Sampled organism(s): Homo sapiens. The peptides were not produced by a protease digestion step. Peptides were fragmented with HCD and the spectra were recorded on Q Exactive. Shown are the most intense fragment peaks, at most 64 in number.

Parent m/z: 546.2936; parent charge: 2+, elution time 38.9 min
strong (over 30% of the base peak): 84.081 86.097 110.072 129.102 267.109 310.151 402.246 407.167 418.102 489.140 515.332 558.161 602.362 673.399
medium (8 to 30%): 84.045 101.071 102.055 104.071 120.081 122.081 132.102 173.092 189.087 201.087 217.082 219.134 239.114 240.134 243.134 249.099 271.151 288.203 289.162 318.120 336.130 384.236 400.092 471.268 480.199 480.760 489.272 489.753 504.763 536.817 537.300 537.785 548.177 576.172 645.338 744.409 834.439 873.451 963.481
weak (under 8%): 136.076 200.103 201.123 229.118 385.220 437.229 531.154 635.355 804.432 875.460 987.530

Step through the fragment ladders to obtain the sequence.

Charge 2+ and m/z 546.2936 put the neutral mass of the precursor at 1090.573 Da.

y series read C-terminus first; origin at water plus a proton (19.018):
y1 132.102: +113.084 = L/I
y2 219.134: +87.032 = S
y? 834.439: +615.305 = a stretch of undetermined residues
y? 963.481: +129.042 = E
From the end of the y ladder to the whole peptide (MH+): 128.10 = K

The b-ion series, read from the N-terminus, with a start of 1.007 (one proton):
b? 645.338: +644.331 = a stretch of undetermined residues
b? 744.409: +99.071 = V
b? 873.451: +129.042 = E
Final b -> MH+ less water: 200.12 = possibly L/I + S, or T + V (order not shown)

Across the two ladders, b 645.338 to the complement of y 834.439: 387.19 = a stretch of undetermined residues

What the steps support is KE<387.19>VESL; they leave the rest open. L is written for L/I.

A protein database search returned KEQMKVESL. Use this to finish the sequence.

- QMK: calculated 387.194, observed 387.19
Peptide mass: 1090.569 Da (calculated).

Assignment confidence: 0.99
Fragment matches:
86.097 immonium L/I
84.081 immonium K-NH3
219.134 y2
132.102 y1
240.134 b2-H2O
873.451 b7
102.055 immonium E
84.045 immonium E-H2O
963.481 y8
101.071 immonium Q
834.439 y7
645.338 b5
744.409 b6
201.123 y2-H2O
437.229 b7++